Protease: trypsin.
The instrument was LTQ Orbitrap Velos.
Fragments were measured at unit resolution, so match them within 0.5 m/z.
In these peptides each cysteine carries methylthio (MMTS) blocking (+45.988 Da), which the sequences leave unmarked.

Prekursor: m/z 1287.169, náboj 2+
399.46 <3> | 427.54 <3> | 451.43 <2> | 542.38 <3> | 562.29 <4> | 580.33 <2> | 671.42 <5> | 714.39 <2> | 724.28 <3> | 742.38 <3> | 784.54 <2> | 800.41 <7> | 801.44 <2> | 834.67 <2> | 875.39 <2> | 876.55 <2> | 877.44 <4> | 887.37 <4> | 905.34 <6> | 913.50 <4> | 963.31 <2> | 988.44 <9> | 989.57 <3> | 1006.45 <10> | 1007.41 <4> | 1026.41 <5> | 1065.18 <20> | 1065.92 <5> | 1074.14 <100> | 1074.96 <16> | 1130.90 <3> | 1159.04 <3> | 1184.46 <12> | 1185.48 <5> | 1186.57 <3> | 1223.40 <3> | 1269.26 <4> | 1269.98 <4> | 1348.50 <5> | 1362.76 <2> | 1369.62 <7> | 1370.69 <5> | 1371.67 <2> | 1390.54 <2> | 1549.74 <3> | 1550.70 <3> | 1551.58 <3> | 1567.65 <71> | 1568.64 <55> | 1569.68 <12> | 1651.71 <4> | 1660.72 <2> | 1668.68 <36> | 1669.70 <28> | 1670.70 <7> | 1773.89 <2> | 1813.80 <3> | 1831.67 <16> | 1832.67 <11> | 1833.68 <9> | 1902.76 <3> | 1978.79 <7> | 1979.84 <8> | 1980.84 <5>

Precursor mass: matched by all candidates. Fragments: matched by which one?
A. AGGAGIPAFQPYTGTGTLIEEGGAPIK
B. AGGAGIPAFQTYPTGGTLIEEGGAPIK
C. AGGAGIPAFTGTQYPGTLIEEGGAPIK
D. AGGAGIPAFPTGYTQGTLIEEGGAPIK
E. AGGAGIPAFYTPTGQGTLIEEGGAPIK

Candidate E.

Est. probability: 0.99
Annotation:
y6 542.38
y7 671.42
a9 714.39
b9-H2O 724.28
b9 742.38
y16^2 784.54
y8 800.41
y8 M+1 801.44
a10 877.44
b10-H2O 887.37
b10 905.34
y9 913.50
b11-H2O 988.44
b11-H2O M+1 989.57
b11 1006.45
b11 M+1 1007.41
y10 1026.41
y21-H2O^2 1065.18
y21^2 1074.14
y23^2 1159.04
y12 1184.46
y12 M+1 1185.48
y14 1369.62
y14 M+1 1370.69
y16-H2O 1549.74
y16 1567.65
y16 M+1 1568.64
y17-NH3 1651.71
b18 1660.72
y17 1668.68
y17 M+1 1669.70
b19 1773.89
y18-H2O 1813.80
y18 1831.67
y18 M+1 1832.67
b20 1902.76
y19 1978.79
y19 M+1 1979.84